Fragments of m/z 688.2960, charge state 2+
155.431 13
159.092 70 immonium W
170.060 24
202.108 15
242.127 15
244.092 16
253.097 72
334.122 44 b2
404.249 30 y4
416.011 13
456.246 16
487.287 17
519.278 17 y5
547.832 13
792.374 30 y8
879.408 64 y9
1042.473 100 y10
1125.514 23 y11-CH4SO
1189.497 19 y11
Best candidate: WM[+15.9949]YSGSEDGTVK, 95%
Modified residues: oxidation on M2
Elemental formula: C59H86N14O22S
Calculated mass: 1374.5762 Da
Mass error: +0.9 ppm
Bonds covered: 6 of 11
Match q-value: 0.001
Observed mass: 1374.577 Da
Order taken from the database: G5-E7, G9-K12

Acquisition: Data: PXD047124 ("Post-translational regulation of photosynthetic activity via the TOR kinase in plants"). Species sampled: Nicotiana benthamiana. Recorded for this sample: material: leaf; treatment: biotin labelling; extract: streptavidin enrichment of biotinylated proteins. Digested with trypsin. Spectra were acquired by HCD fragmentation; the instrument was Q Exactive.